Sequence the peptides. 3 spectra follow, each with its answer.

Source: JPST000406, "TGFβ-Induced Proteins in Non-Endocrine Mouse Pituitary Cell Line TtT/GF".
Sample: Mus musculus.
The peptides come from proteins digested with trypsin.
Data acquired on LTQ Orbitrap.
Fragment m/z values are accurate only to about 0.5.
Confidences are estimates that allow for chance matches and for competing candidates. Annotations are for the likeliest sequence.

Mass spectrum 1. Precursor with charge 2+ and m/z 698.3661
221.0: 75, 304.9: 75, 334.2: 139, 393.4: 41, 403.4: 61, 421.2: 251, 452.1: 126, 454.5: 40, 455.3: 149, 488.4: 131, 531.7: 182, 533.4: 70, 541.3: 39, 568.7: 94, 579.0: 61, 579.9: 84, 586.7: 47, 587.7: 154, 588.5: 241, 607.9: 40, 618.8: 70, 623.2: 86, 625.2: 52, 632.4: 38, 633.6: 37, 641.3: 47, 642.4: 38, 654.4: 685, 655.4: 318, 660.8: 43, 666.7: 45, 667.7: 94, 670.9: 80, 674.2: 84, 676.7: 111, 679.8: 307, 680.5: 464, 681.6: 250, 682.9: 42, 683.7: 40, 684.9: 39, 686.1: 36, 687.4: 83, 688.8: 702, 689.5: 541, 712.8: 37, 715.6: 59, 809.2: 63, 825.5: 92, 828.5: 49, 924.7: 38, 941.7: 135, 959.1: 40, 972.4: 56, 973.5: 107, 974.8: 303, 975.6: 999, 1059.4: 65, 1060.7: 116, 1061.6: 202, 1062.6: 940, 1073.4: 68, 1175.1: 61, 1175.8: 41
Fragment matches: 455.3 = y4, 568.7 = y5 +I, 715.6 = y6 +F, 975.6 = y8 +PY, 488.4 = y8++, 1062.6 = y9 +S, 531.7 = y9++, 1175.8 = y10 +I, 588.5 = y10++, 221.0 = b2 +GY, 334.2 = b3 +I, 421.2 = b4 +S, 828.5 = b7 +PYF, 941.7 = b8 +I, 403.4 = b4-H2O, 393.4 = a4, 689.5 = precursor-H2O++
Match: GYISPYFINTSK[Label:13C(6)] (prob. 99%)
Molecular formula: C60[13C]6H96N14O19 | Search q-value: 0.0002 | Species: Mus musculus | Observed mass: 1394.718 Da

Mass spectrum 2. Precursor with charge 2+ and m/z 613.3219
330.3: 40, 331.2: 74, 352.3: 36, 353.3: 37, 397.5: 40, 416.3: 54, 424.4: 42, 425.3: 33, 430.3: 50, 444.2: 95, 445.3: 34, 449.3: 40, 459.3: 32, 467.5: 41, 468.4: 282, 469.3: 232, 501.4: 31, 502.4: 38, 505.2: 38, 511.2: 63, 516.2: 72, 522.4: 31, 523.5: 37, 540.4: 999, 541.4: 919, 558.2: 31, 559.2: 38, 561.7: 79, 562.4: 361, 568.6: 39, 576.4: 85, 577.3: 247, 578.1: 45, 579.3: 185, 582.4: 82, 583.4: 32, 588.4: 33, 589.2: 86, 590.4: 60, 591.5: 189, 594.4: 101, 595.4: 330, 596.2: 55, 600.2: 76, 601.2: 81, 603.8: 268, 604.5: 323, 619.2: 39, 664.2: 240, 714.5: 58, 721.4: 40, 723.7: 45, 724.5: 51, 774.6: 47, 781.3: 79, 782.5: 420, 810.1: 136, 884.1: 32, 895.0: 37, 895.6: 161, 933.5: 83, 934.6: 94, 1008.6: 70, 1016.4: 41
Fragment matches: 562.4 = y6, 782.5 = y8 +YG, 895.6 = y9 +L, 1008.6 = y10 +L, 331.2 = b3 +GC[Carbamidomethyl]L, 444.2 = b4 +L, 664.2 = b6 +YG, 589.2 = b5-H2O, 416.3 = a4, 579.3 = a5, 604.5 = precursor-H2O++, 445.3 = b4 M+1
Match: GC[Carbamidomethyl]LLYGPPGTGK[Label:13C(6)] (prob. 99%)
Molecular formula: C48[13C]6H86N14O16S | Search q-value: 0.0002 | Species: Mus musculus | Observed mass: 1224.629 Da

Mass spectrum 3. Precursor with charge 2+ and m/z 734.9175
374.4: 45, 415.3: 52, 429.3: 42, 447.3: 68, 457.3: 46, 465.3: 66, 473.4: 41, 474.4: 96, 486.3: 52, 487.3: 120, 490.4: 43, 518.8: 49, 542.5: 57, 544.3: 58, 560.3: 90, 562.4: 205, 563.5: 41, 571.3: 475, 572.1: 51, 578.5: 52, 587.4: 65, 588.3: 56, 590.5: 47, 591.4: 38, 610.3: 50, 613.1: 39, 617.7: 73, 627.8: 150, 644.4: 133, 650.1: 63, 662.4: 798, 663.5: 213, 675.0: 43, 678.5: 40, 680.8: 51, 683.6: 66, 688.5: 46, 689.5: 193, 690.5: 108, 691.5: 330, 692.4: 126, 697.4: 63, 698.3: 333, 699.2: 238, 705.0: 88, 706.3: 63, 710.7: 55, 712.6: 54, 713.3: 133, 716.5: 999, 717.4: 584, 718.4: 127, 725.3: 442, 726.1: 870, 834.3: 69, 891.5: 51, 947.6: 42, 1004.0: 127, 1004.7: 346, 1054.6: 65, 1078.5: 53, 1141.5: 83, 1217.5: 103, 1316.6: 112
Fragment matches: 415.3 = y3 +YVK[Label:13C(6)], 706.3 = y5 +QY, 834.3 = y6 +Q, 474.4 = y7++ +L, 1004.7 = y8 +G, 1141.5 = y9 +H, 571.3 = y9++, 627.8 = y10++ +L, 465.3 = b4, 891.5 = b8, 1054.6 = b9 +Y, 1217.5 = b10 +Y, 1316.6 = b11 +V, 560.3 = y4-H2O, 447.3 = b4-H2O, 726.1 = precursor-H2O++
Match: LTLHGLQQYYVK[Label:13C(6)] (prob. 99%)
Molecular formula: C63[13C]6H107N17O18 | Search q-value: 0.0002 | Observed mass: 1467.820 Da